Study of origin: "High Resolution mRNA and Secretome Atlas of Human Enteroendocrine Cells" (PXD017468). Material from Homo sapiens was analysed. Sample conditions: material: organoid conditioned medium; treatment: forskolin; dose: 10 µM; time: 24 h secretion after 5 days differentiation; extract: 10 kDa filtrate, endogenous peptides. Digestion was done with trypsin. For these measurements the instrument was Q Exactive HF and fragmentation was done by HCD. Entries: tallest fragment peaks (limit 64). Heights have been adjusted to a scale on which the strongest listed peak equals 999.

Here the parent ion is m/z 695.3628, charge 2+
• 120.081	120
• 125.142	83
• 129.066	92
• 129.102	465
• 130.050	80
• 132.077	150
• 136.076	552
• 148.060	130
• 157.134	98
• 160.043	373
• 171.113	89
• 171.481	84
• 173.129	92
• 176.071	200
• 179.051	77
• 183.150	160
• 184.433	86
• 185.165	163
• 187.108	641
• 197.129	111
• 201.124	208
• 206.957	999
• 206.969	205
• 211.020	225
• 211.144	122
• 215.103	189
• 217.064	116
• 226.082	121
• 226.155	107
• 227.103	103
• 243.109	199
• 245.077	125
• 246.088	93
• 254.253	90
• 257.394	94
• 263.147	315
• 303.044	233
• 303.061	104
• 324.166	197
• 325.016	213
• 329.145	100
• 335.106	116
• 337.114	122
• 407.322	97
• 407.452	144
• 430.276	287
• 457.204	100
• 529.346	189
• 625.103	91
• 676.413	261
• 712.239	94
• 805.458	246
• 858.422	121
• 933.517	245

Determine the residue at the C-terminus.
A, that is, alanine.

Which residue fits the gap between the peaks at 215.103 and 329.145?
Observed difference: 114.042. Matching residue: asparagine (N). Residue mass: 114.043.

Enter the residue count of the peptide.
Length: 12 residues.

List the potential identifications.
DVNQQEFVRALA
How sure: 99%

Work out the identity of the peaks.
y4	430.276
y5	529.346
y6	676.413
y7	805.458
y8	933.517
b2	215.103
b3	329.145
b4	457.204
a2	187.108
imm(F)	120.081

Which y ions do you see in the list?
y4, y5, y6, y7 and y8.

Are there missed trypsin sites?
missed=1; after R9.

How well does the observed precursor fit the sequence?
Theory gives m/z 695.3597; the error is then +4.5 ppm.